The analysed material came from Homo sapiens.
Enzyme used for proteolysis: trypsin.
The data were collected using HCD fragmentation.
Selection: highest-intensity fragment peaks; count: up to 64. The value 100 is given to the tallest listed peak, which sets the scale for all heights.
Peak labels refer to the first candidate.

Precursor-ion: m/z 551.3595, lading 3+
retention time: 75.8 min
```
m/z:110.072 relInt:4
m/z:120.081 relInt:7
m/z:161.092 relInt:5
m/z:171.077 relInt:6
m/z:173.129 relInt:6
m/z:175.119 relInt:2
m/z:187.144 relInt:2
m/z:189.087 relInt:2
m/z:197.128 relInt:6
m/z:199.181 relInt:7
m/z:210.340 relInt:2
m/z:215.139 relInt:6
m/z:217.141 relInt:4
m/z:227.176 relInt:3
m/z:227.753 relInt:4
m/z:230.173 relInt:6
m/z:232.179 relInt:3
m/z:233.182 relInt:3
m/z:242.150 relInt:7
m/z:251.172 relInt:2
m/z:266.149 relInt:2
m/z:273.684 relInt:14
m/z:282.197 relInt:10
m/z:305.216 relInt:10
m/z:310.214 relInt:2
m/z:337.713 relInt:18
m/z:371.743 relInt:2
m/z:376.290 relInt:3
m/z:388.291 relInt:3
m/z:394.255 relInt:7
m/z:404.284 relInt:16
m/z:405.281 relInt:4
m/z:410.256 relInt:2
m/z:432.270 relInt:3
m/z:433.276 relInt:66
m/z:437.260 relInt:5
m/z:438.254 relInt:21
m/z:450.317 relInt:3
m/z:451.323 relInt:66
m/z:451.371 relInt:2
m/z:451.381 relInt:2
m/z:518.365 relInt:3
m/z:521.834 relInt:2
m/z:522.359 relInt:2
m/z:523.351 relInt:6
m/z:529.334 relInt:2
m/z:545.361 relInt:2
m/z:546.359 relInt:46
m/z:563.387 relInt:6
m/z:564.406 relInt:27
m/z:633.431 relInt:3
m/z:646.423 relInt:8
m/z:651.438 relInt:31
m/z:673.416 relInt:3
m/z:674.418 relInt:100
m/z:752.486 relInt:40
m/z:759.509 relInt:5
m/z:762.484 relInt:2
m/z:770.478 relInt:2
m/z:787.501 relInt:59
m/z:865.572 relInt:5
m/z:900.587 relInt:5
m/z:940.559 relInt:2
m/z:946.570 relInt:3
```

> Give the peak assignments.
161.092,TS-CO internal
171.077,TS-H2O internal
187.144,IT-CO internal
189.087,TS internal
197.128,IT-H2O internal
199.181,LI-CO internal
215.139,IT internal
227.176,LI internal
242.150,LQ internal
305.216,tag ion
405.281,a1
433.276,b1
451.323,y1
518.365,a2
529.334,b2-NH3
545.361,precursor-H2O+++
546.359,b2
564.406,y2
633.431,y3-H2O
646.423,a3
651.438,y3
674.418,b3
752.486,y4
759.509,a4
770.478,b4-NH3
787.501,b4
865.572,y5
900.587,b5

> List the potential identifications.
[+304.2071]-QLQLITSLK[+304.2071]
Confidence: confident
Other contenders: none close

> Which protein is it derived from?
Shootin-1 (SHTN1, A0MZ66), residues 9 to 17.